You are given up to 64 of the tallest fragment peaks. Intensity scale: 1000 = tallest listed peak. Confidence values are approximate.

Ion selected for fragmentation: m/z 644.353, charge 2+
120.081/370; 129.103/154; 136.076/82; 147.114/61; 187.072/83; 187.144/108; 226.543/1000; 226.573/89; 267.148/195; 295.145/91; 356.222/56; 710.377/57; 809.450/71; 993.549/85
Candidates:
  FFAIVISEAYK - 90%
Molecular formula: C64H94N12O16
Theoretical neutral mass: 1286.6911 Da
Intensity explained: 47%
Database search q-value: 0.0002
Source protein: Glycogen debranching enzyme (FOMPIDRAFT_128035, S8FR05)
Location: 995-1005
Observed mass: 1286.691 Da
Stretches of unproven order: A3-I4, I6-Y10
Fragment ions:
- y1, 147.114
- y6, 710.377
- y7, 809.450
- y9, 993.549
- b2, 295.145
- y1-18, 129.103
- a2, 267.148
- F immonium, 120.081
- Y immonium, 136.076

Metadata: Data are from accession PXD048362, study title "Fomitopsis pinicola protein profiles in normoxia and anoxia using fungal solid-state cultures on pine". Sample source (organism): Fomitopsis pinicola. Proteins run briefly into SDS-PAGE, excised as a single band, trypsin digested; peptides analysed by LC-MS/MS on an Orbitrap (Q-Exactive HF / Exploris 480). The digestion used trypsin. The data come from Orbitrap Exploris 480.